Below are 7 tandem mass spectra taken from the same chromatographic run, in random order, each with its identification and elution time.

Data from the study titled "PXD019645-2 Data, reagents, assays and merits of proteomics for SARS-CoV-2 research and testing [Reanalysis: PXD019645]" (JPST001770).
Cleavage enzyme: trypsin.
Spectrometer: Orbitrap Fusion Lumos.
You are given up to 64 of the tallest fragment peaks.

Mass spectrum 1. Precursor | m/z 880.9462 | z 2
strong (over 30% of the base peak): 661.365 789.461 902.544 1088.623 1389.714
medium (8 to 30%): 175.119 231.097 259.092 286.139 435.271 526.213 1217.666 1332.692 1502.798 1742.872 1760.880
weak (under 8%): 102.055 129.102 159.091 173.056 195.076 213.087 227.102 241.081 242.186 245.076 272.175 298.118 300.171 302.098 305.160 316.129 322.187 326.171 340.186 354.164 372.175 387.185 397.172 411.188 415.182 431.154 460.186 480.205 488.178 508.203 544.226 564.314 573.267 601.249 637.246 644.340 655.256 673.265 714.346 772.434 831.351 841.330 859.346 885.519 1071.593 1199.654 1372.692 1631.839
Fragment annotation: 175.12 y1+, 322.19 y2+, 435.27 y3+, 564.31 y4+, 661.37 y5+, 789.46 y6+, 902.54 y7+, 1088.62 y8+, 1217.67 y9+, 1332.69 y10+, 1389.71 y11+, 1502.80 y12+, 1631.84 y13+, 259.09 b2+, 372.18 b3+, 544.23 b5+, 673.27 b6+, 859.35 b7+, 305.16 y2-NH3+, 644.34 y5-NH3+, 772.43 y6-NH3+, 885.52 y7-NH3+, 1071.59 y8-NH3+, 1199.65 y9-H2O+, 1372.69 y11-NH3+, 241.08 b2-H2O+, 354.16 b3-H2O+, 411.19 b4-H2O+, 526.21 b5-H2O+, 655.26 b6-H2O+, 841.33 b7-H2O+, 102.06 a1+, 231.10 a2+, 831.35 a7+, 1760.88 prec+, 173.06 internal-GD, 227.10 internal-PE, 242.19 internal-LK, 245.08 internal-DE, 272.18 internal-WL-CO, 286.14 internal-LGD, 298.12 internal-EW-H2O, 300.17 internal-WL, 302.10 internal-GDE, 316.13 internal-EW, 340.19 internal-PEL, 415.18 internal-ELGD, 431.15 internal-DEW, 488.18 internal-GDEW, 159.09 immonium W
Sequence: EELGDEWLKPELFR
Estimated confidence: very high
Other contenders: nothing close
Retention time: 13.8 min

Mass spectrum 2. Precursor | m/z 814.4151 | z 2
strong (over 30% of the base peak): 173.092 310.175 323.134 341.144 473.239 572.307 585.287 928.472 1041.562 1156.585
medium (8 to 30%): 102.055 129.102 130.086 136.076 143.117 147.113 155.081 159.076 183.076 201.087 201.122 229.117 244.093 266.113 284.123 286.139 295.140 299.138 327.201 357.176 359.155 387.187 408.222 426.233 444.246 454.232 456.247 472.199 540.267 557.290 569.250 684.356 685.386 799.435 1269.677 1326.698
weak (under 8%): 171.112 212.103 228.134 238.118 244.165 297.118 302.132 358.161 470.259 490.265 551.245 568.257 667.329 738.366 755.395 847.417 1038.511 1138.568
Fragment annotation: 147.11 y1+, 310.18 y2+, 473.24 y3+, 572.31 y4+, 685.39 y5+, 799.44 y6+, 928.47 y7+, 1041.56 y8+, 1156.59 y9+, 1269.68 y10+, 1326.70 y11+, 201.09 b2+, 302.13 b3+, 359.16 b4+, 129.10 y1-H2O+, 130.09 y1-NH3+, 183.08 b2-H2O+, 284.12 b3-H2O+, 341.14 b4-H2O+, 454.23 b5-H2O+, 569.25 b6-H2O+, 1038.51 b10-H2O+, 1138.57 b11-NH3+, 102.06 a1+, 173.09 a2+, 143.12 internal-GI-CO, 159.08 internal-TG, 171.11 internal-GI, 201.12 internal-ID-CO, 228.13 internal-NI, 229.12 internal-ID, 244.09 internal-EN, 286.14 internal-GID, 327.20 internal-NIV, 357.18 internal-LEN, 358.16 internal-DLE, 387.19 internal-TGID, 456.25 internal-ENIV, 470.26 internal-LENI, 490.27 internal-NIVY, 136.08 immonium Y
Sequence: EATGIDLENIVYYK
Estimated confidence: very high
Other contenders: nothing close
Retention time: 13.9 min

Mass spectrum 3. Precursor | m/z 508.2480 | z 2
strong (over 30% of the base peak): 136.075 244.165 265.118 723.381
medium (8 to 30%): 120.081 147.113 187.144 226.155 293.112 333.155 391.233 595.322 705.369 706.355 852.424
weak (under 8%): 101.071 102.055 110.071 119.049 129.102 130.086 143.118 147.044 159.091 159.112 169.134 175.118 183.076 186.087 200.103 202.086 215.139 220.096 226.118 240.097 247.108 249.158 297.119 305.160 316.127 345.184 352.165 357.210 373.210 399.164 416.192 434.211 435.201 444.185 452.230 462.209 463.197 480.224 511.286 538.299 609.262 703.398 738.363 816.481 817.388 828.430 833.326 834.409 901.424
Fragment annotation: 147.11 y1+, 244.17 y2+, 391.23 y3+, 538.30 y4+, 595.32 y5+, 723.38 y6+, 852.42 y7+, 293.11 b2+, 129.10 y1-H2O+, 130.09 y1-NH3+, 226.16 y2-H2O+, 706.36 y6-NH3+, 834.41 y7-H2O+, 265.12 a2+, 186.09 internal-QG, 333.16 internal-QGF, 352.17 internal-GFF, 480.22 internal-QGFF, 101.07 immonium Q, 102.06 immonium E, 120.08 immonium F, 136.08 immonium Y
Sequence: YEQGFFPK
Estimated confidence: very high
Other contenders: nothing close
Retention time: 8.7 min

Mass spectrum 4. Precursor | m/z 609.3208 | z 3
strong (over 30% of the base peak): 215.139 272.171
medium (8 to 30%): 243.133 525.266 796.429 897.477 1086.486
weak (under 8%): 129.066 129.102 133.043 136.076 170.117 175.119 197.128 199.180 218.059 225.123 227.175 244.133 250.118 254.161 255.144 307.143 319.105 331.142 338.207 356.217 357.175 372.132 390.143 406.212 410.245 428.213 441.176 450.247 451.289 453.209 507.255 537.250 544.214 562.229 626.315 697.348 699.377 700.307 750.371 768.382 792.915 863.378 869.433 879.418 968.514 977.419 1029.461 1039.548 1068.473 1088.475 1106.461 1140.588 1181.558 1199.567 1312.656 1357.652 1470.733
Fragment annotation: 175.12 y1+, 272.17 y2+, 699.38 y6+, 796.43 y7+, 897.48 y8+, 968.51 y9+, 1039.55 y10+, 1140.59 y11+, 1357.65 y13+, 1470.73 y14+, 243.13 b2+, 356.22 b3+, 254.16 y2-H2O+, 255.14 y2-NH3+, 225.12 b2-H2O+, 338.21 b3-H2O+, 451.29 b4-H2O+, 215.14 a2+, 199.18 internal-IL-CO, 218.06 internal-GC(cam), 227.18 internal-IL, 319.11 internal-GC(cam)T, 331.14 internal-LGC(cam), 390.14 internal-GC(cam)TA, 428.21 internal-PSKD, 525.27 internal-PPSKD, 133.04 immonium C(cam)
Sequence: EILLGC(cam)TAATPPSKDPR
Estimated confidence: very high
Other contenders: nothing close
Retention time: 8.2 min

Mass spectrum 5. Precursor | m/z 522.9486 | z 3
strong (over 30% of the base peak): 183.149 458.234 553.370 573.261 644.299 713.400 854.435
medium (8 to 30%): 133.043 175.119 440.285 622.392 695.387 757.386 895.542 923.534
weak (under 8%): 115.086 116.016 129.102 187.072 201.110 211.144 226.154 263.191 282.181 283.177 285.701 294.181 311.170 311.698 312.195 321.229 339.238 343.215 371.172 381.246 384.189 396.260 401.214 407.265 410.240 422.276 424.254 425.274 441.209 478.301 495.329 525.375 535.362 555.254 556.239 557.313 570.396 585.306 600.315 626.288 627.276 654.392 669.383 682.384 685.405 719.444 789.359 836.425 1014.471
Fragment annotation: 175.12 y1+, 401.21 y3+, 201.11 y3++, 458.23 y4+, 573.26 y5+, 644.30 y6+, 757.39 y7+, 854.44 y8+, 1014.47 y9+, 226.15 b2+, 339.24 b3+, 440.29 b4+, 553.37 b5+, 713.40 b6+, 923.53 b8+, 384.19 y3-NH3+, 441.21 y4-NH3+, 555.25 y5-H2O+, 556.24 y5-NH3+, 626.29 y6-H2O+, 627.28 y6-NH3+, 836.43 y8-H2O+, 321.23 b3-H2O+, 422.28 b4-H2O+, 535.36 b5-H2O+, 695.39 b6-H2O+, 525.38 a5+, 685.41 a6+, 895.54 a8+, 183.15 internal-PL-CO, 187.07 internal-AD, 211.14 internal-PL, 282.18 internal-PIA, 371.17 internal-IC(cam)P, 425.27 internal-PLTI, 585.31 internal-PLTIC(cam), 133.04 immonium C(cam)
Sequence: KPLTIC(cam)PIADGPER
Estimated confidence: very high
Other contenders: nothing close
Retention time: 8.2 min

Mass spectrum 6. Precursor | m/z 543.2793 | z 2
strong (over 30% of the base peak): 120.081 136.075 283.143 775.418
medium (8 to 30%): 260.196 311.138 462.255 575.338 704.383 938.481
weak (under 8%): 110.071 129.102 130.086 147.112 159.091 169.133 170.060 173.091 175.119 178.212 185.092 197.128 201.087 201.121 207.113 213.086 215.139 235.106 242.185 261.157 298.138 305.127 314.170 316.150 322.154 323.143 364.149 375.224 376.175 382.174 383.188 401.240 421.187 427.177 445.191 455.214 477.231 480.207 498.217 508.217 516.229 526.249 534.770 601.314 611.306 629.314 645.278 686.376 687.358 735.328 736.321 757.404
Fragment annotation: 147.11 y1+, 260.20 y2+, 375.22 y3+, 462.26 y4+, 575.34 y5+, 704.38 y6+, 775.42 y7+, 938.48 y8+, 311.14 b2+, 382.17 b3+, 129.10 y1-H2O+, 130.09 y1-NH3+, 242.19 y2-H2O+, 686.38 y6-H2O+, 687.36 y6-NH3+, 757.40 y7-H2O+, 283.14 a2+, 534.77 prec-NH3++, 173.09 internal-AE-CO, 201.09 internal-AE, 201.12 internal-LS, 207.11 internal-YA-CO, 235.11 internal-YA, 298.14 internal-LSD-H2O, 314.17 internal-AEL, 316.15 internal-LSD, 364.15 internal-YAE, 445.19 internal-ELSD, 477.23 internal-YAEL, 120.08 immonium F, 136.08 immonium Y
Sequence: FYAELSDLK
Estimated confidence: very high
Other contenders: nothing close
Retention time: 10.7 min

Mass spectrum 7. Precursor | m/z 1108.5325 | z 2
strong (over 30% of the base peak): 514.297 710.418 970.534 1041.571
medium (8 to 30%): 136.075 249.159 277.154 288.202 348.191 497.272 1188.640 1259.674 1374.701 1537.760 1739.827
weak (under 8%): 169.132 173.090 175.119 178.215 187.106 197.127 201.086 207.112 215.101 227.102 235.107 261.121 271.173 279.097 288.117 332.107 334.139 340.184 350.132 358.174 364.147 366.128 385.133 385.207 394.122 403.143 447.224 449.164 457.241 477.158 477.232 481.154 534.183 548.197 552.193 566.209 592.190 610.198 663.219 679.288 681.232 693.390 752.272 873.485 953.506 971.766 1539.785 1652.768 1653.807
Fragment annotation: 175.12 y1+, 288.20 y2+, 514.30 y4+, 710.42 y6+, 873.49 y7+, 970.53 y8+, 1041.57 y9+, 1188.64 y10+, 1259.67 y11+, 1374.70 y12+, 1537.76 y13+, 1739.83 y15+, 277.15 b2+, 348.19 b3+, 477.23 b4+, 679.29 b6+, 271.17 y2-NH3+, 497.27 y4-NH3+, 693.39 y6-NH3+, 953.51 y8-NH3+, 249.16 a2+, 169.13 internal-PV-CO, 173.09 internal-AE-CO, 197.13 internal-PV, 201.09 internal-AE, 207.11 internal-YA-CO, 227.10 internal-PE, 235.11 internal-YA, 261.12 internal-PY, 279.10 internal-DY, 288.12 internal-AES, 332.11 internal-ESD, 334.14 internal-DAF, 340.18 internal-PEI, 350.13 internal-YDA, 358.17 internal-PYP, 364.15 internal-YAE, 366.13 internal-SDY, 394.12 internal-DYD, 403.14 internal-AESD, 457.24 internal-PYPV, 481.15 internal-SDYD, 136.08 immonium Y
Sequence: LYAESDYDAFAPYPVPEIR
Estimated confidence: very high
Other contenders: nothing close
Retention time: 14.9 min